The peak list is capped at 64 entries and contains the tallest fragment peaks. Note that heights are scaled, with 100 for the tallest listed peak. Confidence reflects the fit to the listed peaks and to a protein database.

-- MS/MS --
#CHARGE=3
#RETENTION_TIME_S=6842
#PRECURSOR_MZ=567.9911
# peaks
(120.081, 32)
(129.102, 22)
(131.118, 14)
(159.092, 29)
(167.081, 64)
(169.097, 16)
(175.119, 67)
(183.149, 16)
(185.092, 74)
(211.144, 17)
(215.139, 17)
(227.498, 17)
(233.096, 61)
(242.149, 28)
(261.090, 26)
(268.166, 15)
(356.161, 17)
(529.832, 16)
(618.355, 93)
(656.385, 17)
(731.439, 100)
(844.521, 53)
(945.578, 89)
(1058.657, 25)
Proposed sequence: EMLQAALTLLSDLKR
P(correct): 99%
Alternatives: -
Mods: none
Precursor error: +1.2 ppm
Share of listed intensity explained: 66%
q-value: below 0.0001
Protein's organism: Myxococcus xanthus
Neutral mass: 1700.951 Da
Labelled peaks: 175.119 y1, 618.355 y5, 731.439 y6, 844.521 y7, 945.578 y8, 1058.657 y9, 529.832 y9++, 261.090 b2, 656.385 y12-NH3++, 356.161 b3-H2O, 233.096 a2, 215.139 int(LT), 242.149 int(LQ)

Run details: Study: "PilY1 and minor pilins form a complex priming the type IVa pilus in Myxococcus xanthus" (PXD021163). Sample source (organism): Myxococcus xanthus DK 1622. Conditions of this sample: strain: DK1622 derivative. Cleaved with trypsin. The measurements were made on Q Exactive.